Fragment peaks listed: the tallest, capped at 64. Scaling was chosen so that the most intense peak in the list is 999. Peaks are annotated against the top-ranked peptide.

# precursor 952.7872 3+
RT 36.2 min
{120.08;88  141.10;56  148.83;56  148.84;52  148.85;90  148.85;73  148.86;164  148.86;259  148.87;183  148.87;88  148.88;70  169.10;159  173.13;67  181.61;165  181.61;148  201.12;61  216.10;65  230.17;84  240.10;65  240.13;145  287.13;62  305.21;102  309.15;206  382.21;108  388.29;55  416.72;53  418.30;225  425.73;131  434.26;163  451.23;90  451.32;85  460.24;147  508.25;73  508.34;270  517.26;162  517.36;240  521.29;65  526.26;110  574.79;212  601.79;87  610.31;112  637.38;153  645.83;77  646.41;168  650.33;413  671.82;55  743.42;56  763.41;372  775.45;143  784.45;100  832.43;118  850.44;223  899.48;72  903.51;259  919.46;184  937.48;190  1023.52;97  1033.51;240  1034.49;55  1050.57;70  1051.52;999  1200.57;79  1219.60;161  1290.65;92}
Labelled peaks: {"451.32": "y1", "508.34": "y2", "637.38": "y3", "784.45": "y4", "899.48": "y5", "1200.57": "y8", "418.30": "b1", "517.36": "b2", "646.41": "b3", "775.45": "b4", "903.51": "b5", "1050.57": "b6", "120.08": "F immonium", "305.21": "whole tag"}
Ranking: {"(+304.21)-LVEEQFSSSSEEGDEDFEGK(+304.21)": "99%"}
Mods: a TMTpro tag on the N-terminus and a TMTpro tag on K20 | Molecular formula: C110[13C]14H188N24[15N]4O48 | Bond coverage: 12 of 19 | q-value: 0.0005 | Protein match: NF-X1-type zinc finger protein NFXL1 (NFXL1, Q6ZNB6) | Species: Homo sapiens | Observed mass: 2855.340 Da | Residues the ladder does not order: S7-E12, G13-E15

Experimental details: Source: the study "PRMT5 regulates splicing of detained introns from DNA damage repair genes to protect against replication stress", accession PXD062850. The sample was obtained from Homo sapiens. Sample details: material: Merkel cell carcinoma cells. For digestion, trypsin was used. How were the spectra acquired? On Orbitrap Eclipse, using HCD.